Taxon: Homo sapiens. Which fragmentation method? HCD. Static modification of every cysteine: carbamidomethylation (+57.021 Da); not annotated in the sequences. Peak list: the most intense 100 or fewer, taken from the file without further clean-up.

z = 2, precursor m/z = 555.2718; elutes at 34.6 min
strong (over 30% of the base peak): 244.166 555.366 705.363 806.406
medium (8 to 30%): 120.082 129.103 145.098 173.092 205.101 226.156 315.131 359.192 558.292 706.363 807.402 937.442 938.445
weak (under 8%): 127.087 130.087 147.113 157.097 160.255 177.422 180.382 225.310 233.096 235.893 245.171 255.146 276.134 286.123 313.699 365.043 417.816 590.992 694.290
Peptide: ATMTFQADPK
Certainty: high, 99%
Precursor error: +6.1 ppm | Taxon: Homo sapiens | Order not fixed by the main ion series: A1-T2, Q6-A7
Peak identities: imm. F 120.08, y1-18 129.10, y1-17 130.09, a2 145.10, y1 147.11, b2 173.09, TM-28 internal 205.10, y2-18 226.16, TM internal 233.10, y2 244.17, y2 M+1 245.17, a3 276.13, b3-18 286.12, QAD internal 315.13, y3 359.19, y5 558.29, y6 705.36, y6 M+1 706.36, y7 806.41, y7 M+1 807.40, y8 937.44, y8 M+1 938.45